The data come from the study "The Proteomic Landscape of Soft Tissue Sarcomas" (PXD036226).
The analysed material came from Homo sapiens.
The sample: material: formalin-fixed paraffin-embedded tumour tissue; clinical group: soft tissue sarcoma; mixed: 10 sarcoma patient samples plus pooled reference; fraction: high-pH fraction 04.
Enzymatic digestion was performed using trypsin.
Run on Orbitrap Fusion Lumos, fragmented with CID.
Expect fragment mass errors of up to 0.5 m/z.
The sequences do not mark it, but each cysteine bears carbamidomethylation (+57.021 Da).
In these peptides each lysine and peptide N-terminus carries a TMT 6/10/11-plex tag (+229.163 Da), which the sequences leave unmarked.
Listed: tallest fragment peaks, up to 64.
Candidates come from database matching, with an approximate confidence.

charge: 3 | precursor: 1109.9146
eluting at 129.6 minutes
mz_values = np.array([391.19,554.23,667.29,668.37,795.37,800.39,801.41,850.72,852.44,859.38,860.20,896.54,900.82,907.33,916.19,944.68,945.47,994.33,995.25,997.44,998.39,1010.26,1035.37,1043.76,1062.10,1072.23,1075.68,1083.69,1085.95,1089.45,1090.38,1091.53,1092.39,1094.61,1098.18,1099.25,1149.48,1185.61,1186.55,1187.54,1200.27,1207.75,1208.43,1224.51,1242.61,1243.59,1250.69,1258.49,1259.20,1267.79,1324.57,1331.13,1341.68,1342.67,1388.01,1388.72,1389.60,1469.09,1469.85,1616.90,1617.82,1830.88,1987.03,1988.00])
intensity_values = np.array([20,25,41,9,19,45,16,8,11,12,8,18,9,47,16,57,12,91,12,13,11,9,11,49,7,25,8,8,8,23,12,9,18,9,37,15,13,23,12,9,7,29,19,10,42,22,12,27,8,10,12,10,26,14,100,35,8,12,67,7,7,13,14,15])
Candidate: not identified
Precursor neutral mass: 3326.722 Da